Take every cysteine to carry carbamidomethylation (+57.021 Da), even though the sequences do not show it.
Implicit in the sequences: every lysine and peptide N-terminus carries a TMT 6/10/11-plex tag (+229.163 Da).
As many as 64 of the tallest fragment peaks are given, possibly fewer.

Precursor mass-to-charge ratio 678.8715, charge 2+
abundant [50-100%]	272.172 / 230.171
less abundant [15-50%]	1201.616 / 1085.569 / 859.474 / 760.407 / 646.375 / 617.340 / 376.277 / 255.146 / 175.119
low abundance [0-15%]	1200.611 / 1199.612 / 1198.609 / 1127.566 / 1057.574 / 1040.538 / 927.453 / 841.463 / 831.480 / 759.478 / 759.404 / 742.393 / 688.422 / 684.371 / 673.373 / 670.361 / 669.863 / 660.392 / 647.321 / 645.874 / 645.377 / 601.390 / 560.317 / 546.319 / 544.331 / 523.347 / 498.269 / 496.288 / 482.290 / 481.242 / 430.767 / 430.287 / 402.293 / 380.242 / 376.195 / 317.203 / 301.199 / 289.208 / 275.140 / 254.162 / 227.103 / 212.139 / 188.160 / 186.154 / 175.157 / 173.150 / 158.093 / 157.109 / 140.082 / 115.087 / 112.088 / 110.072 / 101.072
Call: SINESVPEPR
Assignment confidence: high
Runners-up: n/a
Modifications: only the fixed ones
Theoretical neutral mass: 1355.7248 Da
Mass error: +2.7 ppm
Taxon: Oreochromis niloticus
Neutral mass: 1355.728 Da
Order not shown by the fragments: P7-E8
Peak assignments: 112.088 = imm. R-NH3 | 157.109 = y_1-H2O | 158.093 = y_1-NH3 | 175.119 = y_1 | 227.103 = int. PE | 230.171 = intact tag | 254.162 = y_2-H2O | 255.146 = y_2-NH3 | 272.172 = y_2 | 289.208 = a_1 | 317.203 = b_1 | 402.293 = a_2 | 430.287 = b_2 | 481.242 = y_4-NH3 | 498.269 = y_4 | 544.331 = b_3 | 645.377 = a_4 | 669.863 = parent-H2O^2 | 670.361 = parent-NH3^2 | 673.373 = b_4 | 684.371 = y_6 | 742.393 = b_5-H2O | 760.407 = b_5 | 831.480 = a_6 | 841.463 = b_6-H2O | 859.474 = b_6 | 927.453 = y_8 | 1040.538 = y_9 | 1057.574 = a_8 | 1085.569 = b_8

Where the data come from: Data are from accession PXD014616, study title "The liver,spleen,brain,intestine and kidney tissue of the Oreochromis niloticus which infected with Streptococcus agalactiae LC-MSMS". Source species: Oreochromis niloticus niloticus. Conditions of this sample: fraction: 5. Cleaved with trypsin. Instrument: Q Exactive (fragmentation by HCD).